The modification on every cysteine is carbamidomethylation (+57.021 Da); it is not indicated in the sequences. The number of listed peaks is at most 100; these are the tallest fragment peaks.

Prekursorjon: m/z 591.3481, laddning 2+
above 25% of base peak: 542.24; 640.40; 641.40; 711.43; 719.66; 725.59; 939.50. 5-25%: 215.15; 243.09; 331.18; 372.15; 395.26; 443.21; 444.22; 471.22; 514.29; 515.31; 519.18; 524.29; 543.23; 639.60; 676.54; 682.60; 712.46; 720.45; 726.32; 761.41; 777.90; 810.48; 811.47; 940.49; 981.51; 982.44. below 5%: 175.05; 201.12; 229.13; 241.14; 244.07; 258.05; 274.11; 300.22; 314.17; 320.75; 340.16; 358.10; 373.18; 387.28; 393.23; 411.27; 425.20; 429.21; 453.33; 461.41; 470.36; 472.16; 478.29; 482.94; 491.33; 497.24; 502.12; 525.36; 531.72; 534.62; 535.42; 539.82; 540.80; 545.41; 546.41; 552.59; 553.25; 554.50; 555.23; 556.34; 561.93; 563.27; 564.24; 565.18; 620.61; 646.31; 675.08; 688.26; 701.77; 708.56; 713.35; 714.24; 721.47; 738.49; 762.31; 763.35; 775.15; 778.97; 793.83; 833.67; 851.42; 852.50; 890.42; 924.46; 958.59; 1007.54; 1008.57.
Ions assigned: 331.18 y3; 444.22 y4; 640.40 y6; 711.43 y7; 810.48 y8; 939.50 y9; 243.09 b2; 372.15 b3; 471.22 b4; 542.24 b5; 738.49 b7; 851.42 b8; 1007.54 b10; 524.29 b5-18; 215.15 a2; 443.21 a4; 514.29 a5; 373.18 b3 13C; 472.16 b4 13C; 543.23 b5 13C; 641.40 y6 13C; 712.46 y7 13C; 811.47 y8 13C; 852.50 b8 13C; 940.49 y9 13C; 1008.57 b10 13C
Sequence: LEEVAPVLGVR
Assignment confidence: 99%
Other possibilities: -
Theoretical neutral mass: 1180.6816 Da; Precursor mass error: +0.1 ppm; Share of listed intensity explained: 59%; Protein: Splicing factor TSR1 (TCDM_01758, V5B896); Location: 61-71; Protein's organism: Trypanosoma cruzi; Order not fixed by the main ion series: L1-E2, P6-V7, G9-V10

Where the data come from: The sample was sourced from Trypanosoma cruzi Dm28c. The study looks for protein interactors of the mRNA export factors TcSub2 and TceIF4AIII in Trypanosoma cruzi, to find new parts of the trypanosome mRNA maturation and export machinery. Each bait purification is paired with a wild-type control purification. Sample conditions: strain: Dm28c; treatment: pull-down bait TcSub2. Digestion: trypsin. The experiment used LTQ Orbitrap XL ETD as its mass spectrometer. Fragment masses are of low resolution, good to about 0.5 m/z.